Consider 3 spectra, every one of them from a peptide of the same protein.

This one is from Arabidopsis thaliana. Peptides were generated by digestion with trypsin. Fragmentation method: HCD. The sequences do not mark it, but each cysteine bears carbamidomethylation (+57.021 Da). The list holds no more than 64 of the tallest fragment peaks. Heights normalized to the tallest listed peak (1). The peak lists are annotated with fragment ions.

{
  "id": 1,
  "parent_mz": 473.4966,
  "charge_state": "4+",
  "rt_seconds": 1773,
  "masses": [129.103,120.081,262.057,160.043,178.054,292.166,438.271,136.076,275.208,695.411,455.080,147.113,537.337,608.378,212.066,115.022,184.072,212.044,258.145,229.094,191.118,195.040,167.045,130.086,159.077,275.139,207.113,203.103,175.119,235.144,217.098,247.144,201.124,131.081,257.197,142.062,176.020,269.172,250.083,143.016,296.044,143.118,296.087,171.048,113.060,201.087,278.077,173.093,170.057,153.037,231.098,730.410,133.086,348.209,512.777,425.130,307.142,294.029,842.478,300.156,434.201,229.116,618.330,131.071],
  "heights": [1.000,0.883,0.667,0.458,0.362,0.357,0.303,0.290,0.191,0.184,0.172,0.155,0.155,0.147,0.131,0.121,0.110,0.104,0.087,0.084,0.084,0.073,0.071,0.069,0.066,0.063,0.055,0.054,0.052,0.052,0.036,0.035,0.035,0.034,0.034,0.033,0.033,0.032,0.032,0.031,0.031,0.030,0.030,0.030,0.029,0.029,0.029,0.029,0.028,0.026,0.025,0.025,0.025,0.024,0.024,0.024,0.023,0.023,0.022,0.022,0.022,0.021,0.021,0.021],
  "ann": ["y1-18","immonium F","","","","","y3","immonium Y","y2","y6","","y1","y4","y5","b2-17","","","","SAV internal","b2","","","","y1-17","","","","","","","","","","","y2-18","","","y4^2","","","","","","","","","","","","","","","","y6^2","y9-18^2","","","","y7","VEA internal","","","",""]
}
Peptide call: NNTEYKVEAFSAVYKK (prob. 99%)

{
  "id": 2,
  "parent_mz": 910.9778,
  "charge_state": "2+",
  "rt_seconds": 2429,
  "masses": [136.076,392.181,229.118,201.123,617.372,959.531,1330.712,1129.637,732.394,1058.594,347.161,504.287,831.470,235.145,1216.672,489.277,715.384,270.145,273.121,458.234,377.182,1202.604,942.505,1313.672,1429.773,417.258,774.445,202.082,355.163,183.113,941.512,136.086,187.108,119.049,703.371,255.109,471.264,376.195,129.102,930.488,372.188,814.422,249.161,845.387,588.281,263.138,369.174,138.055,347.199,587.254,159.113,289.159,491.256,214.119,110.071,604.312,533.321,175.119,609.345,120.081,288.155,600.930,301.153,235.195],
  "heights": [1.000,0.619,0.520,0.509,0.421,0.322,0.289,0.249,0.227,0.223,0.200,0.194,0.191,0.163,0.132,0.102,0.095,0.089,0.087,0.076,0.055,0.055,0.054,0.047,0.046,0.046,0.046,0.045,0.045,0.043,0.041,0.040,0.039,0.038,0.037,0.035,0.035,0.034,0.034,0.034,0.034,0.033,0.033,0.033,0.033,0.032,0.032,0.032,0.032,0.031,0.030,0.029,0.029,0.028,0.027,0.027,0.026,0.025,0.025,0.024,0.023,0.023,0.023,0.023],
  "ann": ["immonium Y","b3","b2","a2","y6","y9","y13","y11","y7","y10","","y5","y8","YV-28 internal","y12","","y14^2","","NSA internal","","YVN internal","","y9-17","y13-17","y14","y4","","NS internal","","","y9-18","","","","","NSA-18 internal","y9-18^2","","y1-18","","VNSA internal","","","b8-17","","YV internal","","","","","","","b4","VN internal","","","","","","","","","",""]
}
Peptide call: DLYVNSAVQVDISGGRK (prob. 99%)

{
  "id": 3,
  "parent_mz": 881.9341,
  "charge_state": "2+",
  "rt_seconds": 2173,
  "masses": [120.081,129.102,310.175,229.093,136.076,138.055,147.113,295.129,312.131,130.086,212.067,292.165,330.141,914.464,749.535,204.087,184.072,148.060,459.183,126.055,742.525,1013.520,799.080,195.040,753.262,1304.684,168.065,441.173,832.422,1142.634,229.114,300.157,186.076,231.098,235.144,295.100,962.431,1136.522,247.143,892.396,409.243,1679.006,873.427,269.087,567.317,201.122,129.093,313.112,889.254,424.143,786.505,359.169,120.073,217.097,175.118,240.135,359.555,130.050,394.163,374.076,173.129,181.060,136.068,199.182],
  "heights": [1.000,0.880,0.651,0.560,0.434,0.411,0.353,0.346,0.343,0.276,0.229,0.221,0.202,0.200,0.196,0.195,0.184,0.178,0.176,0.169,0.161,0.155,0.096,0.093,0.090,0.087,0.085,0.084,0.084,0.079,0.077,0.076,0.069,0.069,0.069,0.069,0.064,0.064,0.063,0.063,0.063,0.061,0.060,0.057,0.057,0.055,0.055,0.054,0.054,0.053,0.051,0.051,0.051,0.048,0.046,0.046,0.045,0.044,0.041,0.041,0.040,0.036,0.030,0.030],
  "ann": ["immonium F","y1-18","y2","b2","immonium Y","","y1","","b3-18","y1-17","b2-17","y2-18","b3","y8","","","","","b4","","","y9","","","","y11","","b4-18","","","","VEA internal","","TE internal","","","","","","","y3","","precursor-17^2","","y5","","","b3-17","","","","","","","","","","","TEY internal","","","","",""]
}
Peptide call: NNTEYKVEAFSAVYK (prob. 99%)

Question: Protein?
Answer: Small ribosomal subunit protein eS7z (RPS7A, Q9C514).

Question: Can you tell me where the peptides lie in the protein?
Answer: DLYVNSAVQVDISGGRK (43-59), NNTEYKVEAFSAVYK (161-175), NNTEYKVEAFSAVYKK (161-176).

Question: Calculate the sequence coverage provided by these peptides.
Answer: 33 of the 191 residues, or 17%.